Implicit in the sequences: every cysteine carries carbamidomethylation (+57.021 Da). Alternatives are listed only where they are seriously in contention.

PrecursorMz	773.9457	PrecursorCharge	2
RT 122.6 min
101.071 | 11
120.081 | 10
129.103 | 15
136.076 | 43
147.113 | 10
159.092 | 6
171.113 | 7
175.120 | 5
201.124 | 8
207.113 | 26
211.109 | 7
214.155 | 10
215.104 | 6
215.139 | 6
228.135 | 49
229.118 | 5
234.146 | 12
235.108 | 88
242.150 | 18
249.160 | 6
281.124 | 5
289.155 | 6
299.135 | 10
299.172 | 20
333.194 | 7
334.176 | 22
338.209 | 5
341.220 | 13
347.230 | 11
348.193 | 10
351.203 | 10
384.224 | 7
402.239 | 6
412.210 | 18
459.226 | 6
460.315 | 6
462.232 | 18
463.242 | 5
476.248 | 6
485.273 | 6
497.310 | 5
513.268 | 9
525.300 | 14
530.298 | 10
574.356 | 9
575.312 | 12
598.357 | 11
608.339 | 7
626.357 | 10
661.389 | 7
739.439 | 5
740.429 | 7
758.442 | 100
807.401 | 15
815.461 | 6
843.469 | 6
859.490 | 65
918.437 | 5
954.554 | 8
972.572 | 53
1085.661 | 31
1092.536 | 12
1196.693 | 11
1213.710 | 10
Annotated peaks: [(147.11, "y1 +K"), (234.15, "y2 +S"), (347.23, "y3 +L"), (460.32, "y4 +L"), (574.36, "y5 +N"), (661.39, "y6 +S"), (758.44, "y7 +P"), (859.49, "y8 +T"), (972.57, "y9 +L"), (1085.66, "y10 +L"), (1213.71, "y11 +Q"), (235.11, "b2 +YA"), (334.18, "b3 +V"), (462.23, "b4 +Q"), (129.10, "y1-H2O"), (740.43, "y7-H2O"), (954.55, "y9-H2O"), (1196.69, "y11-NH3"), (598.36, "y11-H2O^2+"), (207.11, "a2"), (171.11, "int. AV"), (201.12, "int. LS"), (214.16, "int. QL-CO"), (215.14, "int. LT"), (228.14, "int. VQ"), (242.15, "int. QL"), (281.12, "int. PSN-H2O"), (299.14, "int. PSN"), (299.17, "int. AVQ"), (341.22, "int. VQL"), (525.30, "int. PSNLL"), (101.07, "Imm-Q"), (136.08, "Imm-Y")]
Putative peptide: YAVQLLTPSNLLSK - 99%
Modified residues: none; Chemical formula: C71H119N17O21; Error: +0.1 ppm; Share of listed intensity explained: 75%; Protein: RuvB-like helicase (DPMN_117986, A0A9D4JLG3); Location: 405-418; Neutral mass: 1545.877 Da

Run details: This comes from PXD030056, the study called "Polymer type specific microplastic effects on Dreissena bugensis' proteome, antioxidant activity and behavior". The sample analysed here came from Dreissena rostriformis bugensis. The sample: material: digestive gland. Proteolysis was carried out with trypsin. Instrument for these spectra: Q Exactive HF-X.